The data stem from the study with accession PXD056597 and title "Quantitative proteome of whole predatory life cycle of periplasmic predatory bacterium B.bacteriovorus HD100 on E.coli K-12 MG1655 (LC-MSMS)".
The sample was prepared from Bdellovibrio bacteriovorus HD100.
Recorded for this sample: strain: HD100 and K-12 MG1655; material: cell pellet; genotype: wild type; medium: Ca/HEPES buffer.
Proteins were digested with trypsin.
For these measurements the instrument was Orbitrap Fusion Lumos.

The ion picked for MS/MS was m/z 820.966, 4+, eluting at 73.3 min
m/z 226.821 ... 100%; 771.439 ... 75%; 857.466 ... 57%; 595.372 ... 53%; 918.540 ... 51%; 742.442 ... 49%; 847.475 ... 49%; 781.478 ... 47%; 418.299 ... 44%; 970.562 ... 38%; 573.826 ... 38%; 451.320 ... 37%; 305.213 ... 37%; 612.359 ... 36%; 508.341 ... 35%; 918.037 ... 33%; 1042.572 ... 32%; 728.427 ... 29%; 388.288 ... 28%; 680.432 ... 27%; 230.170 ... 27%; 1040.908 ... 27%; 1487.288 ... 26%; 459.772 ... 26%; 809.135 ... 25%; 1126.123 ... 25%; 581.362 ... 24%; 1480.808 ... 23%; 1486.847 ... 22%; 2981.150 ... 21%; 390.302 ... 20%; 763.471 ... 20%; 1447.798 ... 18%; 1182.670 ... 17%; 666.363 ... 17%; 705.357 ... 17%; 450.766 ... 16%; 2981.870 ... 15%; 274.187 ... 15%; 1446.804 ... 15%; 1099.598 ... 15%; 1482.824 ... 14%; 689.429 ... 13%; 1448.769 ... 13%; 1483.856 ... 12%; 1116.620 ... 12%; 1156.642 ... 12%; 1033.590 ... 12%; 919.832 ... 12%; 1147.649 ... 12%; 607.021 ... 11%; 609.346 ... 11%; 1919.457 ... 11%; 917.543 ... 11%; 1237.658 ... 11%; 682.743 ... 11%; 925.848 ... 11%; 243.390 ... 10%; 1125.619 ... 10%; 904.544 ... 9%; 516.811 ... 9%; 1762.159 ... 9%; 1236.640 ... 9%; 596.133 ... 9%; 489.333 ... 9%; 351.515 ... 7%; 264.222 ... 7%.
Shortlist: {"(tmtpro)-IYVTHLDANAK(tmtpro)PLHEIDFSGK(tmtpro)": 0.99}
Mods: a TMTpro tag on the N-terminus, a TMTpro tag on K11 and a TMTpro tag on K21
Chemical formula: C132[13C]21H241N31[15N]6O41
Intensity explained: 54%
Bonds covered: 18 of 20
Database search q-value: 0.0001
Source protein: tRNA (guanosine(18)-2'-O)-methyltransferase (spoU, Q6MNP1)
Taxon: Bdellovibrio bacteriovorus
Measured neutral mass: 3279.835 Da
Residues the ladder does not order: A10-K11, P12-L13
What each peak is:
mz,ion
305.21,tag ion
390.30,a1
418.30,b1
450.77,b5-H2O^2
451.32,y1
459.77,b5^2
508.34,y2
573.83,b7^2
581.36,b2
595.37,y3
609.35,b8^2
612.36,b11^3
666.36,b9^2
680.43,b3
689.43,ANAK(tmtpro) internal
705.36,PLHEID internal
742.44,y4
763.47,b4-H2O
781.48,b4
857.47,y5
918.04,b11^2
918.54,b5
970.56,y6
1099.60,y7
1116.62,y15-H2O^2
1125.62,y15^2
1126.12,y15^2 iso1
1147.65,b15-NH3^2
1236.64,y8
1446.80,y10
1447.80,y10 iso1